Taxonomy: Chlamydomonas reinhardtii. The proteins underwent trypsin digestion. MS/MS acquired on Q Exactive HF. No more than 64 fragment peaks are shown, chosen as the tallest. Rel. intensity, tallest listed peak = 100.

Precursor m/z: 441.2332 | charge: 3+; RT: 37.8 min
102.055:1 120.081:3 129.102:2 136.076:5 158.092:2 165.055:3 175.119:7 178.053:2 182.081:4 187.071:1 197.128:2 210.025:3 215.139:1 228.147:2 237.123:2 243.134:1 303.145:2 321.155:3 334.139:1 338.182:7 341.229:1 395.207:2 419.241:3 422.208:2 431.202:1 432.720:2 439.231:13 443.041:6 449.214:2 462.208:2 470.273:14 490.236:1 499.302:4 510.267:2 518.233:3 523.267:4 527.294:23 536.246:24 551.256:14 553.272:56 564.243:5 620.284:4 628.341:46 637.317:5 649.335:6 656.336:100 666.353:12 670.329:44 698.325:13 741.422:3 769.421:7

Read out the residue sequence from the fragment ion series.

In neutral form, the 3+ precursor at m/z 441.2332 has a mass of 1320.678 Da.

The y-ion series, read from the C-terminus, with a start of 19.018 (water plus a proton):
y1 175.119: +156.101 = R
y2 338.182: +163.063 = Y
y3 439.231: +101.049 = T
y4 553.272: +114.041 = N
y5 666.353: +113.081 = L/I
Whole peptide (MH+) minus the last y ion: 655.33 = an unresolved gap

b ions, from the N-terminus, starting at a proton (1.007):
b2 228.147: +227.140 = perhaps A + R, or L/I + N, or Q + V (order unknown)
b3 341.229: +113.082 = L/I
b4 470.273: +129.044 = E
b5 527.294: +57.021 = G
b6 656.336: +129.042 = E
b7 769.421: +113.085 = L/I

Together the steps give [227.140]LEGELNTYR, with each open stretch written as its mass. Each L may be isoleucine.

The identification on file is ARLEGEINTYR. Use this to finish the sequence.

AR weighs 227.138, for the gap of 227.140.
Its calculated mass is 1320.679 Da, and the precursor gives 1320.678.

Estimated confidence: near certain, 99%
Peak annotations:
102.055 → immonium E
136.076 → immonium Y
158.092 → y1-17
175.119 → y1
187.071 → int(EG)
215.139 → int(LE-28)
228.147 → b2
243.134 → int(LE)
321.155 → y2-17
338.182 → y2
341.229 → b3
422.208 → y3-17
439.231 → y3
470.273 → b4
499.302 → a5
510.267 → b5-17
527.294 → b5
536.246 → y4-17
553.272 → y4
628.341 → a6
649.335 → y5-17
656.336 → b6
666.353 → y5
741.422 → a7
769.421 → b7